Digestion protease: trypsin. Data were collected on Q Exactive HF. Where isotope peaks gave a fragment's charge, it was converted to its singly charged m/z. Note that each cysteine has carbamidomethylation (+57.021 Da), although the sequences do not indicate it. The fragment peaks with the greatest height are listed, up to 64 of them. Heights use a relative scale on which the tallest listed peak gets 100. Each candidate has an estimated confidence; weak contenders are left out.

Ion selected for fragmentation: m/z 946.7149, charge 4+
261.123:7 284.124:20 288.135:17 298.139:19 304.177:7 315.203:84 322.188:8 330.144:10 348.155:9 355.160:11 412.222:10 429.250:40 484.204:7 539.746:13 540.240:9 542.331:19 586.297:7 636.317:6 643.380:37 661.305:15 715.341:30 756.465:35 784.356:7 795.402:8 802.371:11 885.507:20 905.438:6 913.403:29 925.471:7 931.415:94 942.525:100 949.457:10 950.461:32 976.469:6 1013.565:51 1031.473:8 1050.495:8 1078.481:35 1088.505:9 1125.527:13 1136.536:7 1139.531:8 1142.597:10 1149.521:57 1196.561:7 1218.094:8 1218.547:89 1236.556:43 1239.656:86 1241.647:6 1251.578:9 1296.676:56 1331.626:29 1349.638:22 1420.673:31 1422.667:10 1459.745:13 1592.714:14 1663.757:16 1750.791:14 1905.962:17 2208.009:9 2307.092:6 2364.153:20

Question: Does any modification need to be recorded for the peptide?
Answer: The answer is no.

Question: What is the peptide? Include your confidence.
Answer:
1) HIATYESEFASLAGDASKPYSVYGPEAGELTLNPAK: 0.99

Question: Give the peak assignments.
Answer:
261.123  int(PY)
284.124  int(GPE)
298.139  int(PEA)
304.177  b3-H2O+
315.203  y3+
322.188  b3+
330.144  int(EFA-H2O)
348.155  int(EFA)
355.160  int(GPEA)
412.222  y4-NH3+
429.250  y4+
484.204  int(PEAGE)
539.746  b9++
542.331  y5+
586.297  b5+
643.380  y6+
715.341  b6+
756.465  y7+
784.356  b7-H2O+
802.371  b7+
885.507  y8+
913.403  b8-H2O+
931.415  b8+
942.525  y9+
1013.565  y10+
1050.495  a9+
1078.481  b9+
1142.597  y11+
1149.521  b10+
1218.094  y24++
1218.547  b11-H2O+
1236.556  b11+
1239.656  y12+
1296.676  y13+
1331.626  b12-H2O+
1349.638  b12+
1420.673  b13+
1459.745  y14+
1592.714  b15+
1663.757  b16+
1750.791  b17+
1905.962  y18+
2208.009  b21-H2O+
2307.092  b22-H2O+
2364.153  y23+

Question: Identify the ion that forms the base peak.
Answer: Assignment for m/z 942.525: y9+, i.e. the last 9 residues (GELTLNPAK), charge 1+.

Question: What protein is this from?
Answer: Elongation factor 1-beta (BJF96_g4821, A0A2J8CWZ0), residues 59 to 94.

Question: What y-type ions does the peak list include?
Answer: y3, y4, y5, y6, y7, y8, y9, y10, y11, y12, y13, y14, y18, y23 and y24.

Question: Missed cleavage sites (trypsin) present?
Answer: None were missed.